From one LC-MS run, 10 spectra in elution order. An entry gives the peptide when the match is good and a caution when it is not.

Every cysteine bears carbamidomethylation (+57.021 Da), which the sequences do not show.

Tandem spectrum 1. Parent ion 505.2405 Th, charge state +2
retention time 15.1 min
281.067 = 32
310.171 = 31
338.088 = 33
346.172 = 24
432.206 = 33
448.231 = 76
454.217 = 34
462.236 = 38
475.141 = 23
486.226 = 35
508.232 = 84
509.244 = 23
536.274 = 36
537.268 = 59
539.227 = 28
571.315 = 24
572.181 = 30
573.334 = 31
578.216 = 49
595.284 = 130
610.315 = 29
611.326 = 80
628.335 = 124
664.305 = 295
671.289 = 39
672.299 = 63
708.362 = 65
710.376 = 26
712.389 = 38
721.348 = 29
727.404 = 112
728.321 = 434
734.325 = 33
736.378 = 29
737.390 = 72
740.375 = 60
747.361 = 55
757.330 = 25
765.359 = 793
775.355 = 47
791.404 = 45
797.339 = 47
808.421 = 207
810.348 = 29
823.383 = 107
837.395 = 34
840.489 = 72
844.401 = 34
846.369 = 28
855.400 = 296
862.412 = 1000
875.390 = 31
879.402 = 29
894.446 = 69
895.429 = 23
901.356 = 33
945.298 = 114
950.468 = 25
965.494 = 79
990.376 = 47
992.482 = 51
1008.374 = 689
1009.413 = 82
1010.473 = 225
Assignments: 664.31 y6, 765.36 y7, 862.41 y8, 346.17 b3, 747.36 y7-H2O, 844.40 y8-H2O
Proposed sequence: FPTSDSIDK
Match confidence: 30%
Could also be: something else 70%

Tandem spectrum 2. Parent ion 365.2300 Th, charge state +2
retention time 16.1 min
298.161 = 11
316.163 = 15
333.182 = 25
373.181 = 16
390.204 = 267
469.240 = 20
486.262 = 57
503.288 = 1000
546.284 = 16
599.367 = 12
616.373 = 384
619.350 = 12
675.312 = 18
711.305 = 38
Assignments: 333.18 y3, 390.20 y4, 503.29 y5, 616.37 y6, 316.16 y3-NH3, 373.18 y4-NH3, 486.26 y5-NH3
Proposed sequence: LLLGGTR
Match confidence: 95%
Cleavages seen: 4 of 6; Order not fixed by the main ion series: G5-R7

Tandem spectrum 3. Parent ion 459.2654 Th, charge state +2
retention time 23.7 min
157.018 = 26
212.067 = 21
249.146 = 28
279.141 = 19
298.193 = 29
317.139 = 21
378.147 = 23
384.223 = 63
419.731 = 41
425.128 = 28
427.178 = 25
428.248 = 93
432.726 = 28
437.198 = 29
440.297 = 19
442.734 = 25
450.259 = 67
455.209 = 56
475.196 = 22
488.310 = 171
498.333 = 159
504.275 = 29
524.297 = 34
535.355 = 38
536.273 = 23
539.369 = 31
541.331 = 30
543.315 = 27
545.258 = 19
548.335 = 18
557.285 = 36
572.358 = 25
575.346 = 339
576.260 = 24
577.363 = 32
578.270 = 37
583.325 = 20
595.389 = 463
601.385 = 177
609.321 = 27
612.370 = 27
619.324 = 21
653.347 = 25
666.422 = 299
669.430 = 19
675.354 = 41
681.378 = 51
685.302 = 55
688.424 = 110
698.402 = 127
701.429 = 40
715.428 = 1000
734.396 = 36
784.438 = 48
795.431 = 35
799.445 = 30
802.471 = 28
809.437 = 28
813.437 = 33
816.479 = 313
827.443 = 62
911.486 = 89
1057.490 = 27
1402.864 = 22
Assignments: 488.31 y4, 601.39 y5, 715.43 y6, 816.48 y7, 545.26 b5, 698.40 y6-NH3, 799.45 y7-NH3, 450.26 precursor-H2O++
Proposed sequence: TTNLDLLK
Match confidence: 95%
Cleavages seen: 5 of 7; Order not fixed by the main ion series: L6-K8

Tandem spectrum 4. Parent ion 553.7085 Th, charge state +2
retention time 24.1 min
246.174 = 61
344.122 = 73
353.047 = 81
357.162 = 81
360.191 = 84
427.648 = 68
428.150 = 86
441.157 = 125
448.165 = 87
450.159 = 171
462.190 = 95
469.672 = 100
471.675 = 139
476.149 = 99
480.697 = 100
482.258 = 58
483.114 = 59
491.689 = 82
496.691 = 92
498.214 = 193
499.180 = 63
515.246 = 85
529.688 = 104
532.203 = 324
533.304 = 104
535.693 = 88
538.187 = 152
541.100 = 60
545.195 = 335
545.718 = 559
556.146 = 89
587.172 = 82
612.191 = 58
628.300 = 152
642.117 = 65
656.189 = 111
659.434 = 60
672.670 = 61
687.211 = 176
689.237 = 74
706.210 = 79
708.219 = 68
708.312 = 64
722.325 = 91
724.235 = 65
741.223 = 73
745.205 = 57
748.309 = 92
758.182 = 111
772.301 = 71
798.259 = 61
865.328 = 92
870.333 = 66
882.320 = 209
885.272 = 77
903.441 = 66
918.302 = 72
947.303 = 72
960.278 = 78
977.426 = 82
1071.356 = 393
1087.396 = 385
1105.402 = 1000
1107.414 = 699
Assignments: -
Proposed sequence: no peptide assigned

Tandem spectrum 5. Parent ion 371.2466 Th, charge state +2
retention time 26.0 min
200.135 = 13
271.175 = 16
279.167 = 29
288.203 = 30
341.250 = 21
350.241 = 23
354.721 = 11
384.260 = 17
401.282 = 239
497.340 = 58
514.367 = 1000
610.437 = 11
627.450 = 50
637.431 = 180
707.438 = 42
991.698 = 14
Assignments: 288.20 y2, 401.28 y3, 514.37 y4, 271.18 y2-NH3, 384.26 y3-NH3, 497.34 y4-NH3
Proposed sequence: LGGLIIR
Match confidence: 55%
Could also be: something else 45%

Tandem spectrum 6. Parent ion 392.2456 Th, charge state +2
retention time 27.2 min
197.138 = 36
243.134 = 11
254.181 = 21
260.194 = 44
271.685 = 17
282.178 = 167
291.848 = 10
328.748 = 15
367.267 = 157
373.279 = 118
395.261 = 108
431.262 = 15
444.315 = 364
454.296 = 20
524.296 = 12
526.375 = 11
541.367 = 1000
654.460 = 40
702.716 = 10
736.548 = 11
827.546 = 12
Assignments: 260.19 y2, 373.28 y3, 444.32 y4, 541.37 y5, 654.46 y6, 243.13 b2, 524.30 b5, 282.18 internal LPA, 395.26 internal LPAL
Proposed sequence: ELPALLK
Match confidence: 45%
Could also be: ELPALIK 45%

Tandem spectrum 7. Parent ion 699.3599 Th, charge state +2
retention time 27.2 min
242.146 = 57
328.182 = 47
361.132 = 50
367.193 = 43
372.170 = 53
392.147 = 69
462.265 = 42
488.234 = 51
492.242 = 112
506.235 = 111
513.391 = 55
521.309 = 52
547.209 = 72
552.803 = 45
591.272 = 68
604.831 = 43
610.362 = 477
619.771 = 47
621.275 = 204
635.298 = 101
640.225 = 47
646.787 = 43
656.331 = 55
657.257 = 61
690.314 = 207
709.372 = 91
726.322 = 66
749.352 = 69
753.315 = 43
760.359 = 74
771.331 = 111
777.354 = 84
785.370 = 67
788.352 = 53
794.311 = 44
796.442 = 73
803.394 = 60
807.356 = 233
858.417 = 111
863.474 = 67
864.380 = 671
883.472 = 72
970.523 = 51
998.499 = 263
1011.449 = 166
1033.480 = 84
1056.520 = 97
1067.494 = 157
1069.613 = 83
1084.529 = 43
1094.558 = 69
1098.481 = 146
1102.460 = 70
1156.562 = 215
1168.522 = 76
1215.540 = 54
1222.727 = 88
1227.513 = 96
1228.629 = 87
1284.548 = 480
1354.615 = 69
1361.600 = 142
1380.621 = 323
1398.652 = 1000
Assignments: 610.36 y6, 796.44 y7, 883.47 y8, 998.50 y9, 1156.56 y11, 242.15 b2, 788.35 b7, 771.33 b7-NH3, 760.36 a7
Proposed sequence: LQTGDSWPGAPLR
Match confidence: 90%
Cleavages seen: 5 of 12; Order not fixed by the main ion series: L1-Q2, T3-G4, P8-R13
Probably co-isolated: IGESFGWETESR (2+, m/z 699.32): 591.27 b6, 621.28 y5, 777.35 b7, 807.36 y6, 864.38 y7, 1011.45 y8, 1098.48 y9, 1227.51 y10, 1284.55 y11

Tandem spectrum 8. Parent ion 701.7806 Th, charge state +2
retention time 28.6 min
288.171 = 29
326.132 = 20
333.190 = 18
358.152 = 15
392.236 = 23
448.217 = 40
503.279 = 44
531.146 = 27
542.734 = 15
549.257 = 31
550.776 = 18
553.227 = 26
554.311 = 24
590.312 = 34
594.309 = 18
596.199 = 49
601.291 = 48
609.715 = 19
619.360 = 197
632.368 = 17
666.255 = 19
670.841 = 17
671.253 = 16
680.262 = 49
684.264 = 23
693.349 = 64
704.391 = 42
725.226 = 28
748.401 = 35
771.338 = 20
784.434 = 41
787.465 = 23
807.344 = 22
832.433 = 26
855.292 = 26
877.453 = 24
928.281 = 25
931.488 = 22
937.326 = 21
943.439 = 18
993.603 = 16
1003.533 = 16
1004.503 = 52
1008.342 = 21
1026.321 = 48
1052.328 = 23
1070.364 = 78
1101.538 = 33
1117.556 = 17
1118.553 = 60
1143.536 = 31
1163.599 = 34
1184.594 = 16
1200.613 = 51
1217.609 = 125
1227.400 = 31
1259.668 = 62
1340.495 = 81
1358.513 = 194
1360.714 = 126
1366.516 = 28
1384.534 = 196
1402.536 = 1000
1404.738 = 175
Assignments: -
Proposed sequence: no confident match

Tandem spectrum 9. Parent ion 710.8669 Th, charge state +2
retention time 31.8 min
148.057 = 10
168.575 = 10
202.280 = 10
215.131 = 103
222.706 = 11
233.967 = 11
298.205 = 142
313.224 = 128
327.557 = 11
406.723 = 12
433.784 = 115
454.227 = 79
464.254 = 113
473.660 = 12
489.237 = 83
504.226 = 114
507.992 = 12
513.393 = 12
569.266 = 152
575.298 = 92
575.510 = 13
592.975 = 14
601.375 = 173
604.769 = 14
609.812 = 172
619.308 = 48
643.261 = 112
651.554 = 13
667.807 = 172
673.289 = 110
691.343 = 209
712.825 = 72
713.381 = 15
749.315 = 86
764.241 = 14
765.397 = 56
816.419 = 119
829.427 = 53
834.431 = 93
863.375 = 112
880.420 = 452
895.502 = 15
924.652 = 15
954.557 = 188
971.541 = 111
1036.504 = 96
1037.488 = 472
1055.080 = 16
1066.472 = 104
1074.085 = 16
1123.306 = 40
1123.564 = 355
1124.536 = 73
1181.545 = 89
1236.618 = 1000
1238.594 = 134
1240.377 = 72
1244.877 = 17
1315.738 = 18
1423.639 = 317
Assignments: 464.25 y4, 834.43 y7, 1036.50 y9, 1236.62 y11, 829.43 b8, 816.42 y7-H2O, 609.81 y11-H2O++
Proposed sequence: ALLSSDEIQSMVK
Match confidence: 35%
Could also be: something else 65%

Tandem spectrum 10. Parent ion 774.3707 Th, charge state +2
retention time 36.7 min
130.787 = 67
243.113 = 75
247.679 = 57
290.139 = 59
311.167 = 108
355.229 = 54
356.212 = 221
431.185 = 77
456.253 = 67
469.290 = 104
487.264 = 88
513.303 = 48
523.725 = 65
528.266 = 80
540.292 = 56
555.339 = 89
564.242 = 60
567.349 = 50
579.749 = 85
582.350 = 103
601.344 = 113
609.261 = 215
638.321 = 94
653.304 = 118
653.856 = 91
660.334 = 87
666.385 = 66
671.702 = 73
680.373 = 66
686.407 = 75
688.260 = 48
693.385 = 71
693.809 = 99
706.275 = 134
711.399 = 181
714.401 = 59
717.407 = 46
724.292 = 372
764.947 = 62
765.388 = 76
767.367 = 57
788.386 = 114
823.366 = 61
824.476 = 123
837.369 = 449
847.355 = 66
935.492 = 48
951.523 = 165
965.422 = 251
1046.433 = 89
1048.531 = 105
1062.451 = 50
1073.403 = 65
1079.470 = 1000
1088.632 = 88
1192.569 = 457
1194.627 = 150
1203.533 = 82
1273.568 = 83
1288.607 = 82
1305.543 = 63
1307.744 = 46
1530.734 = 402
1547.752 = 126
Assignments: -
Proposed sequence: unidentified

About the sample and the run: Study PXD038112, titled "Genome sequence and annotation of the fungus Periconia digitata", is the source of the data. Biological source: Periconia digitata. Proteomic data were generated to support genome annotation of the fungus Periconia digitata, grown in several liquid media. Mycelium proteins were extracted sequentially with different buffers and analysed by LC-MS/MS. The protein sample was treated with trypsin for digestion. Run on timsTOF Pro.